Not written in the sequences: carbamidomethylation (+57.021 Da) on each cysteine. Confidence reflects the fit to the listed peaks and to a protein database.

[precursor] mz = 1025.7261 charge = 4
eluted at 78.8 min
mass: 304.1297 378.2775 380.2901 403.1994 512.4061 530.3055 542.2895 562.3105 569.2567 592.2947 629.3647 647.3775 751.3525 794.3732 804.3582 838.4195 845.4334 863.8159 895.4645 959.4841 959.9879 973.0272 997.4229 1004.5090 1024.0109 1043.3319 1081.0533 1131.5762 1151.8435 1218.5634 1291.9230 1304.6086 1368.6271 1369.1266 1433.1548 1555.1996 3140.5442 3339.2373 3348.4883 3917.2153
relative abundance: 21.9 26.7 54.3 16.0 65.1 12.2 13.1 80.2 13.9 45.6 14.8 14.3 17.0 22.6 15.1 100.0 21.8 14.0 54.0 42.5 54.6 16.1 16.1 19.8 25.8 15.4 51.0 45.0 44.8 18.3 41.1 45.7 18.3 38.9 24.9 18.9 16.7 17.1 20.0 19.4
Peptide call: LIYGTVTEDNEEEDDDTLEELGGLFRVN[Deamidated]QPDRECK [55%]; alternatively LIYGTVTEDNEEEDDDTLEELGGLFRVNQ[Deamidated]PDRECK [35%]
Same sequence; the site is what is uncertain.
Organism: Homo sapiens
Precursor neutral mass: 4098.875 Da
Fragment assignments under the best match: 592.2947 [y4], 804.3582 [y6 +PD], 895.4645 [y15^2+], 959.9879 [y16^2+ +E], 1081.0533 [y18^2+ +LE], 1131.5762 [y19^2+ +T], 1368.6271 [y23^2+], 1433.1548 [y24^2+ +E], 1151.8435 [y29^3+], 1218.5634 [y31^3+ +TV], 1291.9230 [y33^3+ +YG], 647.3775 [b6], 530.3055 [b5-H2O], 629.3647 [b6-H2O], 1369.1266 [y23^2+ iso1]

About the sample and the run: The specimen is from Homo sapiens. Sample details: strain: U2OS; treatment: hydroxyurea; time: 2 h; extract: His10-SUMO-2 conjugate purification (denaturing). Protease: trypsin. Fragmented using HCD.